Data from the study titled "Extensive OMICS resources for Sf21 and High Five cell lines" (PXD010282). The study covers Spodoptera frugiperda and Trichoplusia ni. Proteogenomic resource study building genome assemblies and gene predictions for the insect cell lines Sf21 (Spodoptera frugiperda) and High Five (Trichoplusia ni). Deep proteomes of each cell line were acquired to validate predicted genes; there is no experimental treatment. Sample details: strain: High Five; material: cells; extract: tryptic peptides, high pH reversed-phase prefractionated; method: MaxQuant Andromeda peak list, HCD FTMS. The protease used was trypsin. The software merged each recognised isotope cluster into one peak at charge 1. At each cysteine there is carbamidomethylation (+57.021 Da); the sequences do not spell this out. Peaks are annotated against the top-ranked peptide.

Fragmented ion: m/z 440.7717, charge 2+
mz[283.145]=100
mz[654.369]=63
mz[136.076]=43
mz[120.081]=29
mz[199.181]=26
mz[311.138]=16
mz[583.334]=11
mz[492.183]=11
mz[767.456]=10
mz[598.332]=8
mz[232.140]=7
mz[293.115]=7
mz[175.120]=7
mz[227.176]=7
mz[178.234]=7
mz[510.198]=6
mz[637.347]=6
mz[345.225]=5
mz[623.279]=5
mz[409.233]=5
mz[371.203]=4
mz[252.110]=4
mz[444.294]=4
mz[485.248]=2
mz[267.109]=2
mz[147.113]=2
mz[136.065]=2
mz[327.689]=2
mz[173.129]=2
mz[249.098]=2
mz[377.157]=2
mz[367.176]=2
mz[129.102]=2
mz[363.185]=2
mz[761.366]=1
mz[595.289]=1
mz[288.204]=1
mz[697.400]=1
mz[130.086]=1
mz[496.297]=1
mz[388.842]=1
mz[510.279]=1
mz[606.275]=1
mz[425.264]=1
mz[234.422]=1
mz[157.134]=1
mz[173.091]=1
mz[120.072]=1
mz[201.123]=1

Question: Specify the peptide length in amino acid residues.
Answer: A total of 8 residues.

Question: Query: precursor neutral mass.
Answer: By the relation M = (m/z − 1.00728) × 2, M is 879.529 Da.

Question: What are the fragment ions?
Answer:
175.12	y1
288.20	y2
425.26	y3
496.30	y4
583.33	y5
654.37	y6
327.69	y6++
767.46	y7
227.18	b2
637.35	y6-NH3
199.18	a2
367.18	internal ASAH

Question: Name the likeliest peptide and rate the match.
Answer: {"IIASAHIR": 0.99}

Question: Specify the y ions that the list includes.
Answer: y1, y2, y3, y4, y5, y6 and y7.

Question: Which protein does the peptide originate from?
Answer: SFRICE_003381 (LOC118263330, A0A2H1VAA0, Spodoptera frugiperda), residues 310 to 317; number of other genes with the same peptide: 1.

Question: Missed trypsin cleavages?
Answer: No.

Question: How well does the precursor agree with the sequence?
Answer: The mass error is -0.2 ppm, as the calculated m/z is 440.7718.